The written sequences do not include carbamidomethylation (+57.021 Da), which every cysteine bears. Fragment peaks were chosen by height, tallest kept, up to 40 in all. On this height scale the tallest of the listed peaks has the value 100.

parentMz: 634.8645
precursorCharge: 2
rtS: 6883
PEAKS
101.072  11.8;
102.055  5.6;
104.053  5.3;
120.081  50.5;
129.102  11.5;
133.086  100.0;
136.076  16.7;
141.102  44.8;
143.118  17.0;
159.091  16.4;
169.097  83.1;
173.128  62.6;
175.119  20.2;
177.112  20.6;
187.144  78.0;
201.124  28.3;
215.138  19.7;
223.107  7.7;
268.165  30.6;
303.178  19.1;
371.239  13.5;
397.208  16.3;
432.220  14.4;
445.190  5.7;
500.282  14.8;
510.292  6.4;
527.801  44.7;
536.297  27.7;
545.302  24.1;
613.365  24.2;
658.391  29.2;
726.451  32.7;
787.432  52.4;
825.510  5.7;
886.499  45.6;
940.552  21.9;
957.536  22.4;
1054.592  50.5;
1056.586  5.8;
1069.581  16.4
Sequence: TLPAVEILEQR - 99%
Chemical formula: C56H97N15O18 | Theoretical neutral mass: 1267.7136 Da | Intensity explained: 44% | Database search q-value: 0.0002 | Measured neutral mass: 1267.714 Da | Residues whose order the peaks leave open: T1-L2
Annotated peaks: 101.072 immonium Q, 102.055 immonium E, 175.119 y1+, 187.144 a2+, 215.138 b2+, 268.165 int PAV, 303.178 y2+, 397.208 int PAVE, 432.220 y3+, 510.292 int PAVEI, 527.801 y9++, 545.302 y4+, 658.391 y5+, 787.432 y6+, 886.499 y7+, 957.536 y8+, 1054.592 y9+

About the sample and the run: Protein cleavage by trypsin. The spectra come from Q Exactive HF, and fragmentation was by HCD.